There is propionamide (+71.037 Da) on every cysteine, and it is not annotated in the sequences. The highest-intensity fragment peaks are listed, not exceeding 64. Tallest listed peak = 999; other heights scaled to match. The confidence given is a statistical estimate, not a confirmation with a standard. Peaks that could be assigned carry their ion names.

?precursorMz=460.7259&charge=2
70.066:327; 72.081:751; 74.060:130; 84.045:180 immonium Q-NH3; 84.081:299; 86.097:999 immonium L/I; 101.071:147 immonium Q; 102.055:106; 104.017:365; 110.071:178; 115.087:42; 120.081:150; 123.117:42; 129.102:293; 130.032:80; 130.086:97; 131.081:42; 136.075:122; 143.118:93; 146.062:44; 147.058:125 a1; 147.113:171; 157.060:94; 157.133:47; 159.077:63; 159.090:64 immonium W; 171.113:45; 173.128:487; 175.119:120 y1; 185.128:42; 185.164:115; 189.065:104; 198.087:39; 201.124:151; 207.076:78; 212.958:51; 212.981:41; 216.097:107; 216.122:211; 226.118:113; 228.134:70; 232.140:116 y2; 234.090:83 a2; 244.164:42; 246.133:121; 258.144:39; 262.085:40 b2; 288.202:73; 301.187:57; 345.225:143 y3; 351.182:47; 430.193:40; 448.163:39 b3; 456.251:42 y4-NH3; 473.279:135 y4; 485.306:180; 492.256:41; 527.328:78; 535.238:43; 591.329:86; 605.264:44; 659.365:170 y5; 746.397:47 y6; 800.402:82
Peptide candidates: {"CSWQLGR": 0.95}
PTMs: only the fixed ones
Monoisotopic mass: 919.4334 Da
Mass error: +4.2 ppm
Species: Bos taurus
Neutral mass: 919.437 Da

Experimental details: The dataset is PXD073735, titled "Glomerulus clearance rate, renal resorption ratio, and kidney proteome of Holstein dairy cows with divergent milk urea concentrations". Biological source: Bos taurus. Sample conditions: strain: German Holstein; material: kidney cortex and medulla; medium: total mixed ration, 15% crude protein. Protease for the digest: trypsin. Measured on Q Exactive HF.